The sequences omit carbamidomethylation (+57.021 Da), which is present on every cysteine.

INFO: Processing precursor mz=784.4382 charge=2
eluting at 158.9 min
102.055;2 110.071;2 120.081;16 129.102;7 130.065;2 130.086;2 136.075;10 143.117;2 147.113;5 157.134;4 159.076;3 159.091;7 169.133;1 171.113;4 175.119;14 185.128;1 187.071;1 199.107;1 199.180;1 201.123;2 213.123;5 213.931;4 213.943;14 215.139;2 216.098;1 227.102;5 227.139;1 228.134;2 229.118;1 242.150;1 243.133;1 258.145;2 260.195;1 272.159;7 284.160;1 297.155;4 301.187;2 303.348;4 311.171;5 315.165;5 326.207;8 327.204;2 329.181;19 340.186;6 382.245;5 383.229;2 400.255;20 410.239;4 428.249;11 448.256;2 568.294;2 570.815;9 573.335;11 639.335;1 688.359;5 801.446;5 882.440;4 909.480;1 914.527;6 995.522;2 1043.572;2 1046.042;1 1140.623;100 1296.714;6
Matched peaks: 102.055 is immonium E | 143.117 is GL-CO internal | 157.134 is AI-CO internal | 159.076 is b(2) | 171.113 is GL internal | 175.119 is y(1) | 185.128 is AI internal | 187.071 is DA internal | 199.107 is PE-CO internal | 201.123 is ID-CO internal | 215.139 is EL-CO internal | 227.102 is PE internal | 228.134 is GLG internal | 229.118 is ID internal | 243.133 is EL internal | 272.159 is b(3) | 301.187 is a(4) | 311.171 is b(4)-H2O | 327.204 is GLGV internal | 329.181 is b(4) | 340.186 is PEL internal | 400.255 is a(5) | 410.239 is b(5)-H2O | 428.249 is b(5) | 568.294 is PELID internal | 570.815 is y(10)++ | 573.335 is y(5) | 639.335 is PELIDA internal | 688.359 is y(6) | 801.446 is y(7) | 914.527 is y(8) | 1043.572 is y(9) | 1140.623 is y(10) | 1296.714 is y(12)
Match: TGLGVPELIDAIVDR, 99%
Modifications: none
Monoisotopic mass: 1566.8617 Da
Precursor mass error: +0.1 ppm
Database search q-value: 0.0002

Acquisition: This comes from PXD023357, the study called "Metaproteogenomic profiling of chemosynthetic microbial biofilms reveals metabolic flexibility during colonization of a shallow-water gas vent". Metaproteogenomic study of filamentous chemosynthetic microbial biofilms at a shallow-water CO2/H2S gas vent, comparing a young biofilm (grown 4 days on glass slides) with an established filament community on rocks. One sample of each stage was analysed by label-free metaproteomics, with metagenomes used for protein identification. Recorded for this sample: organism: microbial mat metagenome (Epsilon- and Gammaproteobacteria); material: filamentous microbial biofilm; setting: shallow-water marine gas vent, about 3 m depth; extract: total protein, Laemmli buffer and urea, in-gel trypsin digest; method: label-free nanoLC-MS/MS, C18, Q Exactive HF, data-dependent acquisition. enzyme=trypsin.